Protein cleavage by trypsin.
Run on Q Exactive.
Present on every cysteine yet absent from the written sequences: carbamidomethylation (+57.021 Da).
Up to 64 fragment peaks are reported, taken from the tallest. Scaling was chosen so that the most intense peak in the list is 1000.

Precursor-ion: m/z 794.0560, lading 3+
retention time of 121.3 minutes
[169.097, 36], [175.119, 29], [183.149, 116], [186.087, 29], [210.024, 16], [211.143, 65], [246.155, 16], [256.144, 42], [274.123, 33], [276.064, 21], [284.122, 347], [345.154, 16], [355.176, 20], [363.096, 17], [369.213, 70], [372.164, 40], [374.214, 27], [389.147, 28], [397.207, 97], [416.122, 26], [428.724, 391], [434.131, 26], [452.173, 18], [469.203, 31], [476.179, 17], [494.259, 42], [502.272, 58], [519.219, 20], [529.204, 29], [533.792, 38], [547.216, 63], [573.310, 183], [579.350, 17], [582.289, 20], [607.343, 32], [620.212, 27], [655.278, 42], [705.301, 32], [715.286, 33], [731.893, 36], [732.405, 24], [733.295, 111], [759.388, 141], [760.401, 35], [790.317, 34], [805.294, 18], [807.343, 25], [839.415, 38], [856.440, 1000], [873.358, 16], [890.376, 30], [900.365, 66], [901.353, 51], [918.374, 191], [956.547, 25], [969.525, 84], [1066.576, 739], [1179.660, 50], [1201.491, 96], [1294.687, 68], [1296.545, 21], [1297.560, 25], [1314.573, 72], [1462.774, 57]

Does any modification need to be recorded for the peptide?
No.

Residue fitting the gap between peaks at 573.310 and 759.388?
For a gap of 186.078, the match is tryptophan (W), with residue mass 186.079.

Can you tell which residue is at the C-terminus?
Arginine, R.

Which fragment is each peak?
175.119 (y(1)) | 246.155 (y(2)) | 374.214 (y(3)) | 502.272 (y(4)) | 573.310 (y(5)) | 759.388 (y(6)) | 856.440 (y(7)) | 428.724 (y(7)^2+) | 969.525 (y(8)) | 1066.576 (y(9)) | 533.792 (y(9)^2+) | 1179.660 (y(10)) | 1294.687 (y(11)) | 1462.774 (y(13)) | 731.893 (y(13)^2+) | 274.123 (b(2)) | 389.147 (b(3)) | 476.179 (b(4)) | 547.216 (b(5)) | 733.295 (b(6)) | 790.317 (b(7)) | 918.374 (b(8)) | 1201.491 (b(11)) | 1314.573 (b(12)) | 839.415 (y(7)-NH3) | 529.204 (b(5)-H2O) | 715.286 (b(6)-H2O) | 900.365 (b(8)-H2O) | 901.353 (b(8)-NH3) | 519.219 (a(5)) | 705.301 (a(6)) | 890.376 (a(8)) | 169.097 (internal PA) | 183.149 (internal LP-CO) | 186.087 (internal GQ) | 211.143 (internal LP) | 276.064 (internal CD) | 284.122 (internal PAD) | 345.154 (internal SAW) | 355.176 (internal PWA) | 363.096 (internal CDS) | 372.164 (internal WGQ) | 397.207 (internal PADL) | 434.131 (internal CDSA) | 494.259 (internal PADLP) | 607.343 (internal PADLPL)

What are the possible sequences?
LCDSAWGQPADLPLPWAQQAR
Estimated confidence: 0.99

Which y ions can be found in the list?
y1, y2, y3, y4, y5, y6, y7, y8, y9, y10, y11 and y13.

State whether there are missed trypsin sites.
Missed cleavages: none.

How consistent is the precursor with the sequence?
Taking 794.0549 as the calculated m/z, the error equals +1.3 ppm.

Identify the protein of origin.
Pyochelin synthetase PchE (pchE, G3XCV2), residues 520 to 540.